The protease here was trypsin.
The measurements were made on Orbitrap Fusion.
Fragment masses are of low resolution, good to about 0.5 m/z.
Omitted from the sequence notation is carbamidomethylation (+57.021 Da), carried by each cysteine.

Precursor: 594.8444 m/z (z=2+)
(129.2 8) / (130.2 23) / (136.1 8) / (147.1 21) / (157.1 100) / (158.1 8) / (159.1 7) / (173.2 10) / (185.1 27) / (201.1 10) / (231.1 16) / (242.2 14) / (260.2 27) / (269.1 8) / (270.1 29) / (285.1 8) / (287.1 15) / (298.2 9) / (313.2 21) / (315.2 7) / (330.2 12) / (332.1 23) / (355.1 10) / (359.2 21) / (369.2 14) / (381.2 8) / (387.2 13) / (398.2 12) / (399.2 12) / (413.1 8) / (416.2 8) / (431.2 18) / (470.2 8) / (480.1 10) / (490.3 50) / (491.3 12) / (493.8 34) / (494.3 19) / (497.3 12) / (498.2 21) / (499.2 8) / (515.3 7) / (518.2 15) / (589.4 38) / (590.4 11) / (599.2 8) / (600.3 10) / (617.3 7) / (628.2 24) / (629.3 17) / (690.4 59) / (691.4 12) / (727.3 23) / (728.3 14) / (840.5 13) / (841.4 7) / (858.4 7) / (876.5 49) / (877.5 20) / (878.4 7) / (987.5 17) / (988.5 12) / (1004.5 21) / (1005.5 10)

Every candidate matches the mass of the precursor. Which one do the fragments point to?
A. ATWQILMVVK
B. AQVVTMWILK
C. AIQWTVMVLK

It's C: AIQWTVMVLK. Matched fragment ions of the b and y series: 6 for A, 5 for B and 12 for C.

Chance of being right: 0.99
Peak annotations:
- 129.2: y1-H2O
- 147.1: y1
- 157.1: a2
- 159.1: imm(W)
- 185.1: b2
- 242.2: y2-H2O
- 260.2: y2
- 313.2: b3
- 359.2: y3
- 490.3: y4
- 491.3: y4 isotope
- 493.8: y8-H2O^2+
- 499.2: b4
- 589.4: y5
- 590.4: y5 isotope
- 600.3: b5
- 690.4: y6
- 691.4: y6 isotope
- 858.4: y7-H2O
- 876.5: y7
- 877.5: y7 isotope
- 1004.5: y8
- 1005.5: y8 isotope